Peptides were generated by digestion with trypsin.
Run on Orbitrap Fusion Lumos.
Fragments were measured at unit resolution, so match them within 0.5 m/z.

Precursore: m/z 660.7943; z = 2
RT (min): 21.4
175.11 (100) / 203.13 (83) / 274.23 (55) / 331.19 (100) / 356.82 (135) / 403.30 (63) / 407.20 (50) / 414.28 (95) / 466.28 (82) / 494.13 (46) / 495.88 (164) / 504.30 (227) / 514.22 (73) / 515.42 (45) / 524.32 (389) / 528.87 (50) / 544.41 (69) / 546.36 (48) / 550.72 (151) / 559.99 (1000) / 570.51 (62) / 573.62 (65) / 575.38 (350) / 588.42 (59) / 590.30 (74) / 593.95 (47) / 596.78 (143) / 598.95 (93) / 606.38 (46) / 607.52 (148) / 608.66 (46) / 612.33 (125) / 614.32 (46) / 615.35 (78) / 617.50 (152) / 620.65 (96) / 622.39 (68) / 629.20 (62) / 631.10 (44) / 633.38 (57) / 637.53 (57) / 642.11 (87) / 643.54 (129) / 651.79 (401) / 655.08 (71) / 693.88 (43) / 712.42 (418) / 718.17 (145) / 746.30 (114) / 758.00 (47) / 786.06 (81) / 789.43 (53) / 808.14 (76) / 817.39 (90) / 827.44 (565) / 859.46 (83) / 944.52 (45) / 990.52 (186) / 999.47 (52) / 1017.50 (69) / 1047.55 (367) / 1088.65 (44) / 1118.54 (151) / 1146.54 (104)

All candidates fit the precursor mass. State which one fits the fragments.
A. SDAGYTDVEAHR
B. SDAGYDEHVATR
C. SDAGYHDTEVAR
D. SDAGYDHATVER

Answer: D (SDAGYDHATVER). Matched b and y fragment ions: 16 for A, 18 for B, 19 for C and 24 for D.

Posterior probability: 0.99
Explained peaks: 175.11 a(2) or y(1) | 203.13 b(2) | 274.23 b(3) | 331.19 b(4) | 356.82 y(6)++ | 403.30 y(3) | 414.28 y(7)++ | 466.28 a(5) | 494.13 b(5) | 495.88 y(8)++ | 504.30 y(4) | 524.32 y(9)++ | 559.99 y(10)++ | 575.38 y(5) | 617.50 y(11)++ | 651.79 precursor-H2O++ | 712.42 y(6) | 746.30 b(7) | 789.43 a(8) | 817.39 b(8) | 827.44 y(7) | 990.52 y(8) | 999.47 b(10)-H2O | 1017.50 b(10) | 1047.55 y(9) | 1118.54 y(10) | 1146.54 b(11)